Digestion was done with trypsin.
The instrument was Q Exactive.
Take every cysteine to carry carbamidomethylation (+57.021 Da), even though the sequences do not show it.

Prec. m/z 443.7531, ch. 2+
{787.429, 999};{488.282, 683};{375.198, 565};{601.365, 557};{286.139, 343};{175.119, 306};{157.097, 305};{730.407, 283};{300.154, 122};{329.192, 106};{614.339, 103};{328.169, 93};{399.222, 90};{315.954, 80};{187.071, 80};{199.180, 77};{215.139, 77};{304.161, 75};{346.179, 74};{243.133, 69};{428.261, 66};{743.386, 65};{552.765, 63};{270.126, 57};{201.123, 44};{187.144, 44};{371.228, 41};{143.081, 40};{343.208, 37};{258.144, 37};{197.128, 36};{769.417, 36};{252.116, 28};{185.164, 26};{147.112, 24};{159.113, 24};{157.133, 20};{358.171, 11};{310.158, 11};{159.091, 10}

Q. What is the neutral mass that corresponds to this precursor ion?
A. Neutral mass = 2 × (m/z − 1.00728) = 885.492 Da.

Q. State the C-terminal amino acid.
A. Arginine, i.e. R.

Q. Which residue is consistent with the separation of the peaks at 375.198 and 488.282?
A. Observed difference: 113.084. Matching residue: leucine or isoleucine (L/I). Residue mass: 113.084.

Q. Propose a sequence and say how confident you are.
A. VGELIAER
Estimated confidence: very strong, 99%

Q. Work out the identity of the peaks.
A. b2 157.10, y1 175.12, GE internal 187.07, EL-CO internal 215.14, EL internal 243.13, a3 258.14, b3 286.14, GEL internal 300.15, y2 304.16, y3-NH3 358.17, a4 371.23, y3 375.20, b4 399.22, y4 488.28, y5 601.37, y6 730.41, y7-H2O 769.42, y7 787.43